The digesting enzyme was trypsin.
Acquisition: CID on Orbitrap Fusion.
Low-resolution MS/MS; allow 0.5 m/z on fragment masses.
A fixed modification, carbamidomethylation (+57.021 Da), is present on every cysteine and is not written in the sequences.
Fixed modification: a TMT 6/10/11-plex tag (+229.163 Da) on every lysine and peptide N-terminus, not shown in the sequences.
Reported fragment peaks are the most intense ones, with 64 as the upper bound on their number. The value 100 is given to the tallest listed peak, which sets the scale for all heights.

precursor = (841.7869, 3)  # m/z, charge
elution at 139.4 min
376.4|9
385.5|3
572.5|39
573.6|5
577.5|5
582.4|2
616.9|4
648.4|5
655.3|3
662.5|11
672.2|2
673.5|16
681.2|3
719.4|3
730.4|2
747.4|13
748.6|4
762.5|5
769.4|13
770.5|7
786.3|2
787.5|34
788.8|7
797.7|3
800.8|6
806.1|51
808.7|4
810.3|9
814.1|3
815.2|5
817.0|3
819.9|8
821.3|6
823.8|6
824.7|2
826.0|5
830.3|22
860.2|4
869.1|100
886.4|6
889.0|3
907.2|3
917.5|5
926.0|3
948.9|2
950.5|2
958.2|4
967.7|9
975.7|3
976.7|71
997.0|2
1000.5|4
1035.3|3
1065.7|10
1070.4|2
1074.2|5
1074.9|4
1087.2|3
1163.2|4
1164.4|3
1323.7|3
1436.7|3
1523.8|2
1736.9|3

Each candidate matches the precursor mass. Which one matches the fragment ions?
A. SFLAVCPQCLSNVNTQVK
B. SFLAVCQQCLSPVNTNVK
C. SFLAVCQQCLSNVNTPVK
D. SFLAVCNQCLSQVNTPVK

Best fit: C

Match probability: 99%
Fragment ions: y1 = 376.4, y3 = 572.5, y3 13C = 573.6, b3 = 577.5, b4 = 648.4, b9++ = 662.5, y4 = 673.5, y10++ = 681.2, b5 = 747.4, b11++ = 762.5, y5-H2O = 769.4, y5 = 787.5, b12-H2O++ = 810.3, b12++ = 819.9, b13++ = 869.1, y13++ = 889.0, b14++ = 926.0, b15-H2O++ = 967.7, b15++ = 976.7, y7 = 1000.5, b17-H2O++ = 1065.7, b9 = 1323.7, b10 = 1436.7, b11 = 1523.8, b13 = 1736.9